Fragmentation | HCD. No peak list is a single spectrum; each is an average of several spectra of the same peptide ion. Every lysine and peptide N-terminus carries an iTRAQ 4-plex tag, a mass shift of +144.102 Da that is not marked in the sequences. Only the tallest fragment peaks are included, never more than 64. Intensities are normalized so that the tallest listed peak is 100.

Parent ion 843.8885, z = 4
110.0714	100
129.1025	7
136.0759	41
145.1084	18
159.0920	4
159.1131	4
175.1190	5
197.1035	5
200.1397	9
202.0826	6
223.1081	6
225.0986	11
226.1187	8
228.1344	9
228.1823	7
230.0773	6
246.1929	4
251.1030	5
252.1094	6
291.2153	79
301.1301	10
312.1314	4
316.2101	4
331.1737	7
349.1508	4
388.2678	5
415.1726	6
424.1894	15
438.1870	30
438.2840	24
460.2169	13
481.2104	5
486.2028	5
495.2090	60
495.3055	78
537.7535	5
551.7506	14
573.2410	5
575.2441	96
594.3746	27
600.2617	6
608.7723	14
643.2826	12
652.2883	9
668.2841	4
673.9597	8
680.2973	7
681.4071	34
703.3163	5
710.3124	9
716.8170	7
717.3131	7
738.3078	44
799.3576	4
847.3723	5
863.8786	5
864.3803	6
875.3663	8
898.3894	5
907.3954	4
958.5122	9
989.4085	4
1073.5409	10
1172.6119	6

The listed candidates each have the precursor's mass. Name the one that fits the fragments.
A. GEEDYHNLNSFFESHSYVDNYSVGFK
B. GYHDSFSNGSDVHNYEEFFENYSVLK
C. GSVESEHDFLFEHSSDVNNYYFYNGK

A, that is, GEEDYHNLNSFFESHSYVDNYSVGFK. b and y ions matched to peaks: 22 for A, 1 for B and 1 for C.

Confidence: 99%
Labelled peaks:
  110.0714 immonium H
  575.2441 b4
  291.2153 y1
  495.3055 y3
  495.2090 b7^2
  738.3078 b5
  136.0759 immonium Y
  681.4071 y5
  438.1870 b6^2
  594.3746 y4
  438.2840 y2
  145.1084 tag ion
  424.1894 int. FFE
  551.7506 b8^2
  608.7723 b9^2
  460.2169 b3
  643.2826 b10-18^2
  225.0986 int. SH
  1073.5409 y8
  301.1301 int. YH
  710.3124 a5
  652.2883 b10^2
  958.5122 y7
  228.1344 int. NL
  200.1397 int. NL-28
  875.3663 b6
  717.3131 b11-17^2
  331.1737 b2
  716.8170 b11-18^2
  864.3803 b13^2 iso1
  230.0773 int. DN
  202.0826 int. NS
  1172.6119 y9
  415.1726 int. YHN
  223.1081 int. SY-28
  600.2617 b9-17^2
  252.1094 int. HN
  486.2028 b7-18^2
  251.1030 int. SY
  898.3894 b14-18^2
  863.8786 b13^2
  197.1035 int. SH-28
  847.3723 a6
  799.3576 b12^2
  907.3954 b14^2
  312.1314 int. SHS
  989.4085 b7
  349.1508 int. NSF